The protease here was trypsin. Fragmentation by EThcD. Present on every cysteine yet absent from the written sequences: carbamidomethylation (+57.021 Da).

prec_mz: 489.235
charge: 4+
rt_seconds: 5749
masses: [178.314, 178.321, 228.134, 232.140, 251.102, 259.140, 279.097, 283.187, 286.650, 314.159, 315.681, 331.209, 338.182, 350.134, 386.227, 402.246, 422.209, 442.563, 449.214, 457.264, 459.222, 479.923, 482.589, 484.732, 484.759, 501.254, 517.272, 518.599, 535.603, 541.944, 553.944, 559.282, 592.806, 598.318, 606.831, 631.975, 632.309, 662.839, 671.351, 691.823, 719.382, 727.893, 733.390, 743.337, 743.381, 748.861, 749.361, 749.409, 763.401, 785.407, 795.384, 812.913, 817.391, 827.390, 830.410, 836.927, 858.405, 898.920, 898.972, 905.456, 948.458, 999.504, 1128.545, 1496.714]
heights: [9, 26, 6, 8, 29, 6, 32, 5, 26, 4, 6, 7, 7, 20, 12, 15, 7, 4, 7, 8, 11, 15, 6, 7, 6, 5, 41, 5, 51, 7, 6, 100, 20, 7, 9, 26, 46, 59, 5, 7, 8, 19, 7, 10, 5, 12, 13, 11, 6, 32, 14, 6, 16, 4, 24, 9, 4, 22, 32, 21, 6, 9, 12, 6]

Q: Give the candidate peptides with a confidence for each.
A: DYAPWHVIEGVDPHYR - confident

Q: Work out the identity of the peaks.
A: 338.182 [y2], 286.650 [y4++], 422.209 [y7++], 592.806 [y10++], 535.603 [y13+++], 559.282 [y14+++], 459.222 [z3], 827.390 [z7], 830.410 [z14++], 553.944 [z14+++], 279.097 [b2], 350.134 [b3], 691.823 [b12++], 999.504 [c8], 1128.545 [c9], 1496.714 [c13], 748.861 [c13++], 817.391 [c14++], 898.920 [c15++], 251.102 [a2], 484.732 [precursor-H2O++++], 449.214 [int(VDPH)], 749.361 [c13++ 13C]